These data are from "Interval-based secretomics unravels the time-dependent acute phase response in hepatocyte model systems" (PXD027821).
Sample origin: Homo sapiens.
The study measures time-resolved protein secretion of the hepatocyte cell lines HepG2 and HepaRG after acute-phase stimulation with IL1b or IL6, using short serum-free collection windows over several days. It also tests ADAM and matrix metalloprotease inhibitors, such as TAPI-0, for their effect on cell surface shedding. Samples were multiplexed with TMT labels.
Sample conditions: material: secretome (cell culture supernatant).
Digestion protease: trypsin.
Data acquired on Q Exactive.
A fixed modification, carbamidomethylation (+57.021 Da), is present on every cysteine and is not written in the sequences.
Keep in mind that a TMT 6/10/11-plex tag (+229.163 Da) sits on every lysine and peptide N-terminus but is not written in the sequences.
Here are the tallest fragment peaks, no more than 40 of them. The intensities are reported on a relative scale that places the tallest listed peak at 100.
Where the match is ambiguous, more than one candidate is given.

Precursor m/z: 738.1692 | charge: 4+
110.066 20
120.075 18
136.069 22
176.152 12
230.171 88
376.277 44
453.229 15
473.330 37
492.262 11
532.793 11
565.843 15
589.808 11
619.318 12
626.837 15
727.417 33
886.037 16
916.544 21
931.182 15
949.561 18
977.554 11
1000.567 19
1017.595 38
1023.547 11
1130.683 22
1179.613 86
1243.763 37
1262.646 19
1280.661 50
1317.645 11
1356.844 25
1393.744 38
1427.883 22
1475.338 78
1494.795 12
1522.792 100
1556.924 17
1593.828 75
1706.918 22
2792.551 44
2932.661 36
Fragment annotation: tag ion 230.171, y_1 376.277, y_2 473.330, b_5++ 532.793, y_8++ 565.843, y_14++ 886.037, y_6 916.544, a_4 949.561, b_4 977.554, y_7-NH3 1000.567, y_7 1017.595, y_8 1130.683, b_6 1179.613, y_9 1243.763, b_7-H2O 1262.646, b_7 1280.661, y_10 1356.844, b_8 1393.744, y_11 1427.883, parent++ 1475.338, a_9 1494.795, b_9 1522.792, y_12 1556.924, b_10 1593.828, b_11 1706.918
Peptide: KTCESDTLEALLLTASERPK, 99%
Modified residues: only the fixed ones | Formula: C119[13C]12H224N29[15N]3O41S | Monoisotopic mass: 2948.6461 Da | Share of listed intensity explained: 76% | Backbone bonds with an ion: 13 of 19 | Protein match: UDP-glucose:glycoprotein glucosyltransferase 1 (UGGT1, Q9NYU2) | Protein positions: 157-176 | Organism: Homo sapiens | Observed mass: 2948.648 Da | Residues whose order the peaks leave open: K1-E4, A15-R18